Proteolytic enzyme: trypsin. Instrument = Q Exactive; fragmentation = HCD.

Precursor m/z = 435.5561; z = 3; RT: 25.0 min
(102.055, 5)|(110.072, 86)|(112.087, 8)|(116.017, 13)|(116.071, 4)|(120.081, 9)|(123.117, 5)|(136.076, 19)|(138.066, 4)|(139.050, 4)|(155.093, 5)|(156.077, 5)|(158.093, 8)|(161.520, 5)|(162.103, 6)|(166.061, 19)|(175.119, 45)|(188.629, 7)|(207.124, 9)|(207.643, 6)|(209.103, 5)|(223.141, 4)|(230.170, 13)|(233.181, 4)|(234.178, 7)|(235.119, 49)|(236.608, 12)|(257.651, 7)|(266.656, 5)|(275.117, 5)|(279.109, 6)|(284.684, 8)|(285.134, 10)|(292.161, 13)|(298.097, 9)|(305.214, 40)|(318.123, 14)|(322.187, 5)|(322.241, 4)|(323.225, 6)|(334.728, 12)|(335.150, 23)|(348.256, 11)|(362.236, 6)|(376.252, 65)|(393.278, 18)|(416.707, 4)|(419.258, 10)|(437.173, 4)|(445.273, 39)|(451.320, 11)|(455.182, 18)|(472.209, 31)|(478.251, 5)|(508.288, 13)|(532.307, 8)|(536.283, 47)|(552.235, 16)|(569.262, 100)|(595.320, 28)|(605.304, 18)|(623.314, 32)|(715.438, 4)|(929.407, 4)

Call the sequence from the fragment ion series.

Neutral precursor mass: 1303.646 Da, from m/z 435.5561 at charge 3+.

Reading the y ions from the C-terminus, with water plus a proton (19.018) as the start:
y1 175.119: +156.101 = R
y2 335.150: +160.031 = C(+57.02)
y3 472.209: +137.059 = H
y4 569.262: +97.053 = P
y? 929.407: +360.145 = an unread stretch
Gap from the last y ion to MH+: 375.25 = A with the terminal +304.21

Take a proton (1.007) as the start and read the b series from the N-terminus:
b1 376.252: +375.245 = A with the terminal +304.21
b2 536.283: +160.031 = C(+57.02)
b3 623.314: +87.031 = S

Between the cleavages of b 623.314 and y 569.262, by the precursor mass: 113.09 = L/I

Answer: the peptide is (+304.21)-AC(+57.02)SLPHC(+57.02)R, with calculated mass 1303.645 Da. These steps cannot tell L from I.

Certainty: confident, 99%
Assigned peaks: y1 (175.119), y2 (335.150), y3 (472.209), y3^2 (236.608), y4 (569.262), y4^2 (285.134), y7 (929.407), b1 (376.252), b2 (536.283), b3 (623.314), y1-NH3 (158.093), y2-NH3 (318.123), y3-NH3 (455.182), y4-NH3 (552.235), b3-H2O (605.304), a1 (348.256), a2 (508.288), a3 (595.320), int. PH-CO (207.124), int. PH (235.119), int. HC(+57.02) (298.097), Imm-H (110.072), Imm-R-NH3 (112.087), whole tag (305.214)